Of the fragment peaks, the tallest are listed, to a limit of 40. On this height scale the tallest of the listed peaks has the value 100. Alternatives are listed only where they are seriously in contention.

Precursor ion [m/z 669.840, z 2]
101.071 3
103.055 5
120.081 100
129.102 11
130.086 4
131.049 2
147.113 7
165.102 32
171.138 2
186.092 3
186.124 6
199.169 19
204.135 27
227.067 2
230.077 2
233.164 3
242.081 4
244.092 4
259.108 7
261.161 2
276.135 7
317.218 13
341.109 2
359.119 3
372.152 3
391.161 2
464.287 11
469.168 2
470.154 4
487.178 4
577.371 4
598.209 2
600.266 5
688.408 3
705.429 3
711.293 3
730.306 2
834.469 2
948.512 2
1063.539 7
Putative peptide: FQDNEQLFLGK
Probability correct: 99%
Modifications: none
Intensity explained: 74%
Cleavages seen: 9 of 10
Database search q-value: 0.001
Protein's organism: Canis lupus
Peak assignments: 147.113 (y1), 204.135 (y2), 317.218 (y3), 464.287 (y4), 577.371 (y5), 705.429 (y6), 834.469 (y7), 948.512 (y8), 1063.539 (y9), 276.135 (b2), 391.161 (b3), 129.102 (y1-H2O), 130.086 (y1-NH3), 186.124 (y2-H2O), 688.408 (y6-NH3), 259.108 (b2-NH3), 230.077 (internal DN), 233.164 (internal LF-CO), 244.092 (internal QD), 261.161 (internal LF), 341.109 (internal DNE-H2O), 359.119 (internal DNE), 372.152 (internal NEQ), 487.178 (internal QDNE), 101.071 (immonium Q), 120.081 (immonium F)

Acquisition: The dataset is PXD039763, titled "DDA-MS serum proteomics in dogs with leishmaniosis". The sample originates from Canis lupus familiaris. Recorded for this sample: material: serum; extract: SCX elution 100 mM NH4HCO3. Digestion was done with trypsin. Mass spectrometer used: Q Exactive.